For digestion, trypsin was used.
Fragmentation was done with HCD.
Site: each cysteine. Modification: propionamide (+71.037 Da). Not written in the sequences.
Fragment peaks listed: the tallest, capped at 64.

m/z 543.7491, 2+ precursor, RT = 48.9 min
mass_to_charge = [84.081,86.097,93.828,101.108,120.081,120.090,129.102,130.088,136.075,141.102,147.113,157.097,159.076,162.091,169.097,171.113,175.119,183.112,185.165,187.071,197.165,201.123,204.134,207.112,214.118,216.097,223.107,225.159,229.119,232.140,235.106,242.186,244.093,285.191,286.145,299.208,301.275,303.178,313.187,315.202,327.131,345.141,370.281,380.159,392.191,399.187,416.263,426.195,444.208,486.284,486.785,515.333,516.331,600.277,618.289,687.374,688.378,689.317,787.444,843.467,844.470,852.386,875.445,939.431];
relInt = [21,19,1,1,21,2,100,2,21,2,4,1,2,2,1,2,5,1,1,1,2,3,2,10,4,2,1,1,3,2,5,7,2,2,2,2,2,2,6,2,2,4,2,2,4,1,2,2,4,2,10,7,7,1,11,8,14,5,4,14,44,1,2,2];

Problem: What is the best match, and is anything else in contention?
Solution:
* FSYAPEGMGK (prob. 99%)

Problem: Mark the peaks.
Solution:
y1	147.113
y2	204.134
y4	392.191
y6	618.289
y7	689.317
y8	852.386
y9	939.431
b2	235.106
y1-18	129.102
y1-17	130.088
y6-18	600.277
b3-18	380.159
a2	207.112
immonium K-17	84.081
immonium K	101.108
immonium F	120.081
immonium Y	136.075
Likely also present: IKGVGDVLAGR/2 at m/z 542.83, with y1 175.119, y2 232.140, b2 242.186, b3 299.208, y3 303.178, y7 687.374, y9 843.467